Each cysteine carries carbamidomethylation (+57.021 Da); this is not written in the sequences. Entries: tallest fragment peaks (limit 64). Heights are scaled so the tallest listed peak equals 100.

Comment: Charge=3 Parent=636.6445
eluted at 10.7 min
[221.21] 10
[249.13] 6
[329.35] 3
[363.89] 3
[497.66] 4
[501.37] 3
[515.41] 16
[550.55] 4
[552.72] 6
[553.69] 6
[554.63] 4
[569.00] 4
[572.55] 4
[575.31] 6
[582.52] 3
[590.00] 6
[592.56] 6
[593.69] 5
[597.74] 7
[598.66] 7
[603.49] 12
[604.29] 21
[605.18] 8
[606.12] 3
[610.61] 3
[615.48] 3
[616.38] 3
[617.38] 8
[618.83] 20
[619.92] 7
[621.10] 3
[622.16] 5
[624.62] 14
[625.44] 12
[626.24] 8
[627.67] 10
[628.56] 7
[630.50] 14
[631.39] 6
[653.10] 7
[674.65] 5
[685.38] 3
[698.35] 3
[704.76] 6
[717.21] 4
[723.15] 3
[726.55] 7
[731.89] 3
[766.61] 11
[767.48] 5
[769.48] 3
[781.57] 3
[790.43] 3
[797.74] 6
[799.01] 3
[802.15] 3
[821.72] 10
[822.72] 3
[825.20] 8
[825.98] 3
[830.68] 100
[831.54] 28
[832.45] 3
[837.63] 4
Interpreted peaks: 627.67 (y14++), 726.55 (y7), 572.55 (y5), 501.37 (b5), 329.35 (y3)
Candidate: GEKGEPGGAGADGVPGKDGPR
Assignment confidence: 0.90
Mods: none
Precursor error: -0.9 ppm
Bond coverage: 5 of 20
Precursor neutral mass: 1906.912 Da
Residues the ladder does not order: G1-E5, P6-G7, G8-V14, P15-G16, K17-D18, G19-R21

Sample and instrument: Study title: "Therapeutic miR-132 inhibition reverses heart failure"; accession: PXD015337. The biological source of the sample is Rattus norvegicus. Conditions of this sample: material: neonatal rat cardiomyocytes, membrane protein fraction. Proteolytic enzyme: trypsin. Tandem mass spectra were obtained on Orbitrap Fusion Lumos. Low-resolution MS/MS; allow 0.5 m/z on fragment masses.